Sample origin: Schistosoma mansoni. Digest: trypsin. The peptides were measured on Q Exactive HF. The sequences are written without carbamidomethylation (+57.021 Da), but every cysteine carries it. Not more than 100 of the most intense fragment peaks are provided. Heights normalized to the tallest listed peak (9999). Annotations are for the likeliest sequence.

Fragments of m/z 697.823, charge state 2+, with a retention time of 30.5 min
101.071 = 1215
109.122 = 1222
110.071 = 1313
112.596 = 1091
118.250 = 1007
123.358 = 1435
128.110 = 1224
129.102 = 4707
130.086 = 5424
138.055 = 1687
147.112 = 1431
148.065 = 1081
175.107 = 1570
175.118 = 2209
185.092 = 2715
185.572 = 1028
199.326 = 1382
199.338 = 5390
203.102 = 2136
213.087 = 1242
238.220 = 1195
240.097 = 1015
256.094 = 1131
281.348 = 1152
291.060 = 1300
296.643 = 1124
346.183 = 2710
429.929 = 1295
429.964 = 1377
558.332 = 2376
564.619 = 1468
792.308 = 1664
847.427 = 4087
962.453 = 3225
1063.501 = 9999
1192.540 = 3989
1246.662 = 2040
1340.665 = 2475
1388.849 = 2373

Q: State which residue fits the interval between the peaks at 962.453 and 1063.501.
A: Difference 101.048, in line with threonine (T) (residue mass 101.048).

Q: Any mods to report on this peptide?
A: None to report.

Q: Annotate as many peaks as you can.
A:
- y1, 175.12
- y4, 346.18
- y6, 558.33
- y9, 847.43
- y10, 962.45
- y11, 1063.50
- y12, 1192.54
- b2, 203.10
- b2-H2O, 185.09
- a2, 175.11

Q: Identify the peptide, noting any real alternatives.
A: TTETDSSDLVGGGR
Certainty: very strong

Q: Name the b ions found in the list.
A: b2.

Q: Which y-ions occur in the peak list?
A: y1, y4, y6, y9, y10, y11 and y12.

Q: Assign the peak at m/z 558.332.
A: m/z 558.332 is identified as y6, representing the last 6 residues (LVGGGR), charge 1+.